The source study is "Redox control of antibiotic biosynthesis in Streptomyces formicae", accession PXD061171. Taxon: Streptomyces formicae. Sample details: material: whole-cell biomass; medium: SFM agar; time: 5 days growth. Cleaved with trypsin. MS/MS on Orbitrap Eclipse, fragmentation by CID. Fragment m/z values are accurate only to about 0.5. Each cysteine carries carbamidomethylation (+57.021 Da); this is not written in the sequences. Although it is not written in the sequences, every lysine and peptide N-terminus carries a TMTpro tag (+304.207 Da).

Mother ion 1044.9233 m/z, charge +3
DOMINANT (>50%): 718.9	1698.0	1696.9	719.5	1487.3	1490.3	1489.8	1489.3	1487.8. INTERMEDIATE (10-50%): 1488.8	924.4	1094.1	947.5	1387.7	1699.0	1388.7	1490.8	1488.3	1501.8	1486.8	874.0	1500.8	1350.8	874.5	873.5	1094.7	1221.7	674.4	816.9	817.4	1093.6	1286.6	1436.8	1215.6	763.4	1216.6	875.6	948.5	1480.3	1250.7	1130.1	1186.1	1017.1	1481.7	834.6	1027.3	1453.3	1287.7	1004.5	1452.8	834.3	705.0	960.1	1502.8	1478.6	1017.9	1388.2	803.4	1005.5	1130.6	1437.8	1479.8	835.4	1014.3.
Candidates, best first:
* EAEEAIGKPVLTANQVTVWEALR (prob. 0.99)
PTMs: only the fixed ones
Precursor error: +0.2 ppm
Explained intensity: 43%
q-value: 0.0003
From protein: Decarboxylase (KY5_2967c, A0A291Q925)
Species: Streptomyces formicae
Neutral mass: 3131.748 Da
Stretches of unproven order: E1-E3, A5-I6, P9-V10, N14-V16, T17-V18, W19-L22
Peaks accounted for:
718.9: b8++
1698.0: y15 M+1
1696.9: y15
924.4: b12++
1094.1: y17++
947.5: b6
1387.7: y12 or b20++
1500.8: y13
874.5: y7
873.5: b11++
674.4: y5
816.9: b10++
1286.6: y11
1436.8: b8
1215.6: y10
763.4: b4
1216.6: y10 M+1
948.5: b6 M+1
1480.3: b22++
1250.7: y20++
1130.1: b16++
1186.1: y19++
1287.7: y11 M+1
1004.5: b7
834.3: b5 or y20+++
960.1: b13++
1437.8: b8 M+1